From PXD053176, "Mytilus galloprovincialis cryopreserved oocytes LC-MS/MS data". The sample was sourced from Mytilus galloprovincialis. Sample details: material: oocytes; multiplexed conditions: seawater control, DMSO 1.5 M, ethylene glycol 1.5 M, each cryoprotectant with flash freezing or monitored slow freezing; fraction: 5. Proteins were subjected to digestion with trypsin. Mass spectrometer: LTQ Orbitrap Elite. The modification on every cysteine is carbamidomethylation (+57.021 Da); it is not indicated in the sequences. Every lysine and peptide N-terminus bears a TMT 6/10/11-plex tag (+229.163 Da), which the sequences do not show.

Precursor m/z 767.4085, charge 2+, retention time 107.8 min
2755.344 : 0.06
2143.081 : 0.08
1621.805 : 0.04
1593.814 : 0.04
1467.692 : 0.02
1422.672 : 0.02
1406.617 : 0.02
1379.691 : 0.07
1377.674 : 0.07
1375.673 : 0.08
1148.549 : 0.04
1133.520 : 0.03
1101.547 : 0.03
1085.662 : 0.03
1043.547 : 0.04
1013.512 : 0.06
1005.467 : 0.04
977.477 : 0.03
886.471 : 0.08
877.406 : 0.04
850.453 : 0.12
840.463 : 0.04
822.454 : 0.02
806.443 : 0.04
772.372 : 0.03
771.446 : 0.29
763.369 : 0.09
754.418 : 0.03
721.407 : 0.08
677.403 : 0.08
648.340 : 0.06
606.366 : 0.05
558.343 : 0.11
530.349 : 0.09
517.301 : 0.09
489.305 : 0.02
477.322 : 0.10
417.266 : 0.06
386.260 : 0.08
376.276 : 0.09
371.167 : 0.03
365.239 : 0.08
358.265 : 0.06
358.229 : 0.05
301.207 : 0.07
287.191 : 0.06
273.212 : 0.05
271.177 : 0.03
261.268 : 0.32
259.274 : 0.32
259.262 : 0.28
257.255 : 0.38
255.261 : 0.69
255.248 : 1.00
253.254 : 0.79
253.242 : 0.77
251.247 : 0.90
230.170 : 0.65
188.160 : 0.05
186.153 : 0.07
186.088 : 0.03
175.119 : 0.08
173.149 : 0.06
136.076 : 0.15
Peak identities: y1 at 175.12 | y7 at 771.45 | y8 at 886.47 | y10 at 1148.55 | b1 at 287.19 | b2 at 386.26 | b3 at 517.30 | b4 at 648.34 | b5 at 763.37 | b7 at 877.41 | b8 at 1005.47 | b9 at 1133.52 | y2-NH3 at 271.18 | y7-NH3 at 754.42 | a2 at 358.27 | a3 at 489.31 | a8 at 977.48 | whole tag at 230.17
Best match: GVMMN[Deamidated]GGQQIIR (90%)
PTMs: deamidation on N5 | Chemical formula: C61[13C]4H113N18[15N]O19S2 | Monoisotopic mass: 1532.8006 Da | Precursor error: +1.2 ppm | Matched intensity: 19% | Bonds covered: 9 of 11 | Protein match: Uncharacterized protein (MGAL_10B016697, A0A8B6FPE6) | Taxon: Mytilus galloprovincialis | Measured neutral mass: 1532.802 Da | Order taken from the database: none